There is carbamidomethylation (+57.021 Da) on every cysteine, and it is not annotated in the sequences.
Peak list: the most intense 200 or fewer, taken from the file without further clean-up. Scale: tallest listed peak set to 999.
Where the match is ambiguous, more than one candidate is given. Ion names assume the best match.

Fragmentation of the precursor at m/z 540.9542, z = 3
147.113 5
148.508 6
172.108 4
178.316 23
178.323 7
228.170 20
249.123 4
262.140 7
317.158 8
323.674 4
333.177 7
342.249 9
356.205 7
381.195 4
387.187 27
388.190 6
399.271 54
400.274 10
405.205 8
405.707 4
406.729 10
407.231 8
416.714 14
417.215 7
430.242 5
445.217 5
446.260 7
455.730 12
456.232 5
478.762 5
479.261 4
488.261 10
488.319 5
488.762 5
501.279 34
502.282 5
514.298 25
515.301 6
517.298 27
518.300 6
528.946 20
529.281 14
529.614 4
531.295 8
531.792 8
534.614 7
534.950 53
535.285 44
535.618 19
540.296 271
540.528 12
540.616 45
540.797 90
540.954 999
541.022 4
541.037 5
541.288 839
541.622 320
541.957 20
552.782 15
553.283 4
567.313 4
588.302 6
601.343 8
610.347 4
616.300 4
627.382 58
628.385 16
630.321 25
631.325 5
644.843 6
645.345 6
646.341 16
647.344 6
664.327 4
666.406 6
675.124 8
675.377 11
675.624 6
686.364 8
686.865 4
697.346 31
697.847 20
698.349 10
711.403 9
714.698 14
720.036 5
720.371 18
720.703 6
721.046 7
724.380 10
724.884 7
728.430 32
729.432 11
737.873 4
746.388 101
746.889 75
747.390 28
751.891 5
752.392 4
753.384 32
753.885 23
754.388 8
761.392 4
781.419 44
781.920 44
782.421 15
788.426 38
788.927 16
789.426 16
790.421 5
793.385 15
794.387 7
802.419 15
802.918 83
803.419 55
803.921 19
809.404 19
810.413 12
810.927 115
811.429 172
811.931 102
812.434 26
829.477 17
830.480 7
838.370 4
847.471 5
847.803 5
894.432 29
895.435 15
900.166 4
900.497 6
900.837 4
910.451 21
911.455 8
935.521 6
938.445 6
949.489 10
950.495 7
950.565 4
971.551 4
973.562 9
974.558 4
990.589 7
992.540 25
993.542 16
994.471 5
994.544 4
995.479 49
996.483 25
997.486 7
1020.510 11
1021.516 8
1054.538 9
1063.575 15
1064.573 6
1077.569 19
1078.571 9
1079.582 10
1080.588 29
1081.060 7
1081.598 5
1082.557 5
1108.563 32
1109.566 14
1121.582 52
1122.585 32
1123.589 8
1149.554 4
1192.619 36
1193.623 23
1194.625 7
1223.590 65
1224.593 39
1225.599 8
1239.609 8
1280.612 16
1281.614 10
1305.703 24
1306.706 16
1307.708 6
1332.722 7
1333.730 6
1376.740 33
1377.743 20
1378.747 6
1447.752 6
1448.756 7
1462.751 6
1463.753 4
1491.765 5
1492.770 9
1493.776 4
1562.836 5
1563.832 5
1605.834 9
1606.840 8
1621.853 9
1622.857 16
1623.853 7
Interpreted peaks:
- y1, 147.11
- y2, 262.14
- y3, 333.18
- y4, 446.26
- y5, 517.30
- y6, 646.34
- y6^2, 323.67
- y7, 809.40
- y7^2, 405.21
- y8, 910.45
- y8^2, 455.73
- y11, 1239.61
- y13^2, 697.35
- y14^2, 761.39
- z3, 317.16
- z4, 430.24
- z5, 501.28
- z6, 630.32
- z8, 894.43
- z9, 995.48
- z10, 1108.56
- z11, 1223.59
- z12, 1280.61
- z14^2, 753.38
- b2, 228.17
- b7, 711.40
- b7^2, 356.21
- b8^2, 406.73
- b9^2, 488.26
- b10^2, 552.78
- b11^2, 588.30
- b12^2, 644.84
- b14^2, 737.87
- c3, 342.25
- c4, 399.27
- c5, 514.30
- c6, 627.38
- c7, 728.43
- c8, 829.48
- c9, 992.54
- c10, 1121.58
- c11, 1192.62
- c12, 1305.70
- c13, 1376.74
- c14, 1491.77
- c14^2, 746.39
- y9-NH3, 994.47
- z6+H, 631.33
- z7+H, 794.39
- z8+H, 895.44
- z9+H, 996.48
- z10+H, 1109.57
- z11+H, 1224.59
- z12+H, 1281.61
- prec-H2O^3, 534.95
- prec^3, 540.95
- prec^2, 810.93
- int(GDLT), 387.19
- int(GDLT) isotope, 388.19
- c4 isotope, 400.27
- y7^2 isotope, 405.71
- b8^2 isotope, 407.23
- y8^2 isotope, 456.23
- b9^2 isotope, 488.76
- z5 isotope, 502.28
- c5 isotope, 515.30
- y5 isotope, 518.30
- prec-H2O^3 isotope, 535.29
- prec-H2O^3 2nd isotope, 535.62
- prec^3 isotope, 541.29
- prec^3 2nd isotope, 541.62
- prec^3 3rd isotope, 541.96
- b10^2 isotope, 553.28
- c6 isotope, 628.39
- b12^2 isotope, 645.35
- y6 isotope, 647.34
- y13^2 isotope, 697.85
- y13^2 2nd isotope, 698.35
- c7 isotope, 729.43
- c14^2 isotope, 746.89
- c14^2 2nd isotope, 747.39
- z14^2 isotope, 753.89
- z14^2 2nd isotope, 754.39
- y7 isotope, 810.41
- prec^2 isotope, 811.43
- prec^2 2nd isotope, 811.93
- prec^2 3rd isotope, 812.43
- c8 isotope, 830.48
- y8 isotope, 911.46
- c9 isotope, 993.54
- c9 2nd isotope, 994.54
- z9+H isotope, 997.49
- c10 isotope, 1122.59
- c10 2nd isotope, 1123.59
- c11 isotope, 1193.62
- c11 2nd isotope, 1194.63
- z11+H isotope, 1225.60
- c12 isotope, 1306.71
- c12 2nd isotope, 1307.71
- c13 isotope, 1377.74
- c13 2nd isotope, 1378.75
- c14 isotope, 1492.77
- c14 2nd isotope, 1493.78
Likeliest peptide: VKPGDLTTYEALADK
Estimated confidence: 0.99
Modifications: none | Monoisotopic mass: 1619.8407 Da | Matched intensity: 76% | Bond coverage: 14 of 14 | Observed mass: 1619.841 Da

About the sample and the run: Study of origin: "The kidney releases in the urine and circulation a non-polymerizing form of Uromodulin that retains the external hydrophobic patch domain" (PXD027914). Sample details: organism: Homo sapiens; method: Orbitrap Fusion Lumos, trypsin digest, EThcD. The sample was digested using trypsin. The experiment used EThcD for fragmentation.